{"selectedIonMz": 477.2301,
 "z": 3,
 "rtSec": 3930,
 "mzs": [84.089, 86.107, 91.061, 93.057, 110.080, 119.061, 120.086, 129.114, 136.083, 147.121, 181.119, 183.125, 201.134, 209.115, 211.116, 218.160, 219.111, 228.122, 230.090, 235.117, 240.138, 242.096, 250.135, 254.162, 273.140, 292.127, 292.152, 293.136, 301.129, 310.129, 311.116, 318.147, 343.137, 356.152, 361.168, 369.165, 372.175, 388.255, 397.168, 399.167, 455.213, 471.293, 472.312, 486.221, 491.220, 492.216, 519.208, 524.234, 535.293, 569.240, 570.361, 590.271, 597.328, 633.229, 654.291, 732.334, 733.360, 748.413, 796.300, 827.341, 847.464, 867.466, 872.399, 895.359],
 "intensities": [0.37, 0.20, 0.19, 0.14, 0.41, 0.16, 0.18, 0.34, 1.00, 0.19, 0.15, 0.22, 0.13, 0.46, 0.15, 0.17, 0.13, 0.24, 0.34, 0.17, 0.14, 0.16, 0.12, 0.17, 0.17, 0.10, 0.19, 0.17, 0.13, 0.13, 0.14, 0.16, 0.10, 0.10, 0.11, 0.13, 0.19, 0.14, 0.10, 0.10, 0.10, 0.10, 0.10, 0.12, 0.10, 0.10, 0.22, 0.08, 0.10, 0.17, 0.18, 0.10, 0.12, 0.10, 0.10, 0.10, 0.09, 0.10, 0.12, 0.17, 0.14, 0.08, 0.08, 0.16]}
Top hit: YM(ox)AHYNVM(ox)GLAK - highly likely
Mods: oxidation on M2 and oxidation on M8
Elemental formula: C63H96N16O18S2
Share of listed intensity explained: 13%
Cleavages seen: 5 of 11
Source protein: Enoyl-[acyl-carrier-protein] reductase [NADH] FabI (fabI, O24990)
Taxon: Helicobacter pylori
Neutral mass: 1428.668 Da
Order not shown by the fragments: Y1-H4, G9-K12
Labelled peaks: b4+ at 519.208; y6-CH4SO+ at 570.361; b7+ at 895.359; b3-CH4SO+ at 318.147; y8-CH4SO+ at 847.464; y4+ at 388.255; b6+ at 796.300; y5-CH4SO+ at 471.293; y5+ at 535.293; y7+ at 748.413

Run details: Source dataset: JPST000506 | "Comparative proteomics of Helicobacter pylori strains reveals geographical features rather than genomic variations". Recorded for this sample: organism: Helicobacter pylori. The protein sample was treated with trypsin for digestion.